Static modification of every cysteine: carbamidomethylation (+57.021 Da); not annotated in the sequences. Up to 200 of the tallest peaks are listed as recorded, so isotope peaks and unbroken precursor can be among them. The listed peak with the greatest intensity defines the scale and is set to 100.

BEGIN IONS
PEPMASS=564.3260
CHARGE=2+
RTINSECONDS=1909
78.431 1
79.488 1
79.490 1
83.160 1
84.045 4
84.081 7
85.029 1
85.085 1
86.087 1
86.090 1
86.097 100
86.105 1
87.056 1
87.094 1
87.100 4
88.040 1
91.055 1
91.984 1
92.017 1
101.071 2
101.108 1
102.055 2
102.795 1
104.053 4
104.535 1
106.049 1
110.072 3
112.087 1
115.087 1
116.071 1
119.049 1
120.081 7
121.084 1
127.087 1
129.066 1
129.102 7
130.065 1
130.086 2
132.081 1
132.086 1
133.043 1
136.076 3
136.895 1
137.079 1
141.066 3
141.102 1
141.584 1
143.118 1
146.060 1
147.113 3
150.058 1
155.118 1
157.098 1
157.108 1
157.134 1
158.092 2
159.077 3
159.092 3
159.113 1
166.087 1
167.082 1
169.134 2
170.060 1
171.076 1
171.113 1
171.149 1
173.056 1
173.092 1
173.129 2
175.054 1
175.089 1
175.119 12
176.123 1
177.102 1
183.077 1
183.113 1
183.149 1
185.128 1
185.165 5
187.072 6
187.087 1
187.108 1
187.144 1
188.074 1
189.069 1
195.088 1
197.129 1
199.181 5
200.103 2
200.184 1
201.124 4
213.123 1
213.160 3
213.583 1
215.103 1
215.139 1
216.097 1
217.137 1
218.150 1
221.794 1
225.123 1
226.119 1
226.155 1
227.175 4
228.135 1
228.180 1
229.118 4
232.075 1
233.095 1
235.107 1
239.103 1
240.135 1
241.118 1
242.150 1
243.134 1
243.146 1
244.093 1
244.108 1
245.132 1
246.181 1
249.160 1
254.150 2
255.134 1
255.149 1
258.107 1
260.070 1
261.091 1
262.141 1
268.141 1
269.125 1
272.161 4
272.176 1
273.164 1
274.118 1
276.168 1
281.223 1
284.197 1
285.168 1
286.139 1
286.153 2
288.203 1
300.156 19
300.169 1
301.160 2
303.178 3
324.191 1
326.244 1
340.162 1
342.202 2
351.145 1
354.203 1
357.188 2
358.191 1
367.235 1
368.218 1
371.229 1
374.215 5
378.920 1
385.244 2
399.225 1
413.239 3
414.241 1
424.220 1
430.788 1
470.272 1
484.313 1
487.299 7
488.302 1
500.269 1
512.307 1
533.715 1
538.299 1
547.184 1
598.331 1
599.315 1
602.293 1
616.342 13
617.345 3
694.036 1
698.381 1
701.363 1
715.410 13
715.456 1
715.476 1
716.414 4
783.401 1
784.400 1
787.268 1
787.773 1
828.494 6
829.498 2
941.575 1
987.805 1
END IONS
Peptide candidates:
- ADILVELAQR - 99%
Modified residues: none
Chemical formula: C49H86N14O16
Matched intensity: 72%
Bond coverage: 8 of 9
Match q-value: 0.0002
Residues the ladder does not order: A1-D2
Fragment matches: 84.045 imm E-H2O, 86.097 imm L/I, 88.040 imm D, 101.071 imm Q, 102.055 imm E, 112.087 imm R-NH3, 157.108 y1-H2O, 157.134 LA-CO internal, 158.092 y1-NH3, 159.077 a2, 175.119 y1, 176.123 y1 isotope, 185.128 LA internal, 185.165 LV-CO internal, 187.072 b2, 199.181 IL-CO internal, 200.103 AQ internal, 200.184 IL-CO internal isotope, 201.124 DI-CO internal, 213.160 LV internal, 215.139 EL-CO internal, 225.123 EL-H2O internal, 227.175 IL internal, 228.180 IL internal isotope, 229.118 DI internal, 243.134 EL internal, 272.161 a3, 273.164 a3 isotope, 285.168 y2-H2O, 286.153 y2-NH3, 300.156 b3, 301.160 b3 isotope, 303.178 y2, 326.244 ILV internal, 342.202 DIL internal, 357.188 y3-NH3, 358.191 y3-NH3 isotope, 374.215 y3, 385.244 a4, 413.239 b4, 414.241 b4 isotope, 470.272 y4-NH3, 484.313 a5, 487.299 y4, 488.302 y4 isotope, 512.307 b5, 598.331 y5-H2O, 599.315 y5-NH3, 616.342 y5, 617.345 y5 isotope, 698.381 y6-NH3, 715.410 y6, 716.414 y6 isotope, 828.494 y7, 829.498 y7 isotope, 941.575 y8

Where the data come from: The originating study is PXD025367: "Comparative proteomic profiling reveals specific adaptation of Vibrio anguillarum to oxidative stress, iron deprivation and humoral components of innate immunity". Organism: Vibrio anguillarum. Digestion of the proteins employed trypsin. How were the spectra acquired? On Q Exactive, using HCD.